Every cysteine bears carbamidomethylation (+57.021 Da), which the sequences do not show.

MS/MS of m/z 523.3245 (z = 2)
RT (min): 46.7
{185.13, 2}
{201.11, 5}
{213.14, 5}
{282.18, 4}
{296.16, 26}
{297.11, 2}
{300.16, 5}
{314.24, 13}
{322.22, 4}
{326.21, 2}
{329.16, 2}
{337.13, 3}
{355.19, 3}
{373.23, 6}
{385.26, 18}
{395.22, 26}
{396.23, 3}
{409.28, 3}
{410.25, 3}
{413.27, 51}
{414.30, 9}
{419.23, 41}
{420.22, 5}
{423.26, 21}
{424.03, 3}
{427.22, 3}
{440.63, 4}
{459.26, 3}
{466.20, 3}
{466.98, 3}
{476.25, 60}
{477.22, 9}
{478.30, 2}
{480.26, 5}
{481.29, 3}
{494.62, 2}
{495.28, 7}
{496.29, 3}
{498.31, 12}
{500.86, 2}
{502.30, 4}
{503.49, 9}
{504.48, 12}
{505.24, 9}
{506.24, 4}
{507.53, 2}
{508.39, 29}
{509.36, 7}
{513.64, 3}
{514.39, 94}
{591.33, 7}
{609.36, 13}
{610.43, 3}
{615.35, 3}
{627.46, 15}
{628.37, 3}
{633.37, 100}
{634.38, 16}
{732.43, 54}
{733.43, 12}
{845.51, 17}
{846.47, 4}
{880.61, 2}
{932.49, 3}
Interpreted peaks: b2+ (201.11), b3-H2O+ (296.16), b3+ (314.24), y2+ (322.22), a4+ (385.26), b4-H2O+ (395.22), b4-H2O+ iso1 (396.23), b4+ (413.27), b4+ iso1 (414.30), y3+ (419.23), y3+ iso1 (420.22), y7++ (423.26), a5+ (498.31), y4-H2O+ (502.30), b5-H2O+ (508.39), b5-H2O+ iso1 (509.36), precursor-H2O++ (514.39), b6-H2O+ (609.36), b6-H2O+ iso1 (610.43), y5-H2O+ (615.35), b6+ (627.46), b6+ iso1 (628.37), y5+ (633.37), y5+ iso1 (634.38), y6+ (732.43), y6+ iso1 (733.43), y7+ (845.51), y7+ iso1 (846.47), b8+ (880.61), y8+ (932.49)
Matches: {"LSIVLTPRF": "secure, 99%"}
Modified residues: none
Calculated monoisotopic mass: 1044.6332 Da
Precursor mass error: +1.2 ppm
Share of listed intensity explained: 75%
Bonds covered: 7 of 8
Observed mass: 1044.634 Da
Peptide ends: one end was not made by the enzyme
Order taken from the database: L5-T6

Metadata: Sample details: run type: standard; material: synthetic tryptic peptide pool. Spectra were recorded on Orbitrap Fusion ETD using CID fragmentation. Low-resolution MS/MS; allow 0.5 m/z on fragment masses. The peptides are synthetic standards.